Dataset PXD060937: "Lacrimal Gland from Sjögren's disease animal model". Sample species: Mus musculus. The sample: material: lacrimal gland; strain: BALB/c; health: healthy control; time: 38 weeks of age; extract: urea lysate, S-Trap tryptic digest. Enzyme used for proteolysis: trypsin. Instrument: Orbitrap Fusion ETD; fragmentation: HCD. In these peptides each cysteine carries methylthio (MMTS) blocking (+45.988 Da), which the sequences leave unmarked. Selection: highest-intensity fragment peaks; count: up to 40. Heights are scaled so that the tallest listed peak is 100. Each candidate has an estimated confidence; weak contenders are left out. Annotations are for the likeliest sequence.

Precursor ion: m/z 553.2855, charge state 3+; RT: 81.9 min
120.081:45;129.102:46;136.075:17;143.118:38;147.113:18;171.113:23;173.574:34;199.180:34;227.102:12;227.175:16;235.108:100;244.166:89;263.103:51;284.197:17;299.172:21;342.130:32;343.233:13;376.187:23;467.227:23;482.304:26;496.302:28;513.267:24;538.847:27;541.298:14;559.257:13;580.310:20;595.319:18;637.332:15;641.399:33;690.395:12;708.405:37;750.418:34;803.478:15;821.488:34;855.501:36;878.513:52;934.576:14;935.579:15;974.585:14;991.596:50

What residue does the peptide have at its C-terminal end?
Lysine [K].

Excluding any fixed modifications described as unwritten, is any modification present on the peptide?
No modification to report.

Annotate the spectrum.
147.113 (y(1) +K), 244.166 (y(2) +P), 343.233 (y(3) +V), 641.399 (y(6) +ANL), 855.501 (y(8) +DV), 541.298 (y(10)^2 +PE), 263.103 (b(2) +DF), 376.187 (b(3) +L), 129.102 (y(1)-H2O), 559.257 (b(5)-H2O), 235.108 (a(2)), 299.172 (int ANL), 342.130 (int PED), 120.081 (imm. F)

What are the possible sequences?
DFLSNPEDVANLVPK 99%

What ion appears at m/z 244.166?
That peak, m/z 244.166, is y(2): the last 2 residues (PK), charge 1+.